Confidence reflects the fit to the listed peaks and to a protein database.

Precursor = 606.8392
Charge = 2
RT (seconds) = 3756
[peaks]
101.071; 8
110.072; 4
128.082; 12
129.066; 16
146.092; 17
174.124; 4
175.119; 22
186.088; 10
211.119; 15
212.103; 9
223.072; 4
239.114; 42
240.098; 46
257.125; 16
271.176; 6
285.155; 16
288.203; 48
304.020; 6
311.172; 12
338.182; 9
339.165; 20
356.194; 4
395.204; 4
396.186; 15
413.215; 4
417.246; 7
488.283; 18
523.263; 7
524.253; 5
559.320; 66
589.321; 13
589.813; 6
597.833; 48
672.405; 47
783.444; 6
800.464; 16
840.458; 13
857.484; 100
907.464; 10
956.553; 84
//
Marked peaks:
y1 175.119
y2 288.203
y3 417.246
y4 488.283
y5 559.320
y6 672.405
y7 800.464
y8 857.484
y9 956.553
b2 257.125
b3 356.194
b4 413.215
y2-NH3 271.176
y7-NH3 783.444
y8-NH3 840.458
b2-H2O 239.114
b2-NH3 240.098
b3-H2O 338.182
b3-NH3 339.165
b4-H2O 395.204
b4-NH3 396.186
b5-H2O 523.263
b9-H2O 907.464
a1 101.071
prec-H2O++ 597.833
int(GQ) 186.088
int(QVG) 285.155
Peptide candidates:
#1 QQVGQIAAEIR (firm, 99%)
Chemical formula: C51H89N17O17
Calculated mass: 1211.6622 Da
Share of listed intensity explained: 85%
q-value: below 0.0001
Source protein: Large ribosomal subunit protein uL6 (rplF, A0AAI8MLN1)
Position in protein: 138-148
Neutral mass: 1211.664 Da

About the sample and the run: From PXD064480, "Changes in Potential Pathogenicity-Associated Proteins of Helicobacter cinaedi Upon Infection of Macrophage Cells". Species: Helicobacter cinaedi CCUG 18818 = ATCC BAA-847. Proteome of Helicobacter cinaedi strain BAA-847 was profiled under standard culture conditions and after 24 h infection of M1-type macrophages derived from donor blood, to find proteins linked to pathogenicity and foam cell formation. Sample conditions: strain: ATCC BAA-847. Digest: trypsin. MS/MS acquired on Q Exactive HF.